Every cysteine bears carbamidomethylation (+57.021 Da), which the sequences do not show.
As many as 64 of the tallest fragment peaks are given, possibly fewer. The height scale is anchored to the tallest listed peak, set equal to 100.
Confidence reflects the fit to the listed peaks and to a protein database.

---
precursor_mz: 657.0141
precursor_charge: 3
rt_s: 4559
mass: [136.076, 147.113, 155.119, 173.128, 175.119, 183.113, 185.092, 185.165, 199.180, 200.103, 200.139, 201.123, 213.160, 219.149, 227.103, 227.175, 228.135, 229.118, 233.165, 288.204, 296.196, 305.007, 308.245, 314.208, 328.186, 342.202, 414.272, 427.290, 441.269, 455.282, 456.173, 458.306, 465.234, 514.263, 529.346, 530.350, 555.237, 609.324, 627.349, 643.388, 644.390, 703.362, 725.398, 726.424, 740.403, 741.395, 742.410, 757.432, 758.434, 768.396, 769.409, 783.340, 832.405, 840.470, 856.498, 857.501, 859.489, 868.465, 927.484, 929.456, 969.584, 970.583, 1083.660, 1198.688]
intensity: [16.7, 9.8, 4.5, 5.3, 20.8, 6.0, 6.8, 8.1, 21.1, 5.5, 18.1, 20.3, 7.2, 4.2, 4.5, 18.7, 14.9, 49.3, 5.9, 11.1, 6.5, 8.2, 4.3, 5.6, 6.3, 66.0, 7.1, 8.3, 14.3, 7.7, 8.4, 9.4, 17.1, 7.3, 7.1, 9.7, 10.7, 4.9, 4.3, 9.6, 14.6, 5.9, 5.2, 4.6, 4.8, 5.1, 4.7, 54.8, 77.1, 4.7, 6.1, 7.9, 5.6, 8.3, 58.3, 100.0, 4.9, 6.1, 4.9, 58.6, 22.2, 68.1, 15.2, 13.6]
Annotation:
  147.113 y1
  703.362 y6
  832.405 y7
  929.456 y8
  465.234 y8 2+
  228.135 b2
  514.263 b5
  627.349 b6
  726.424 b7
  927.484 b9
  200.139 a2
Leading candidate: NIAQSIVSNIPENDIVDK (prob. 90%)
PTMs: none; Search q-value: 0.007; Residues whose order the peaks leave open: N1-I2, A3-S5, S8-N9, N13-D17

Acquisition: Peptides were produced with trypsin as the protease. Setup: Q Exactive HF-X, HCD.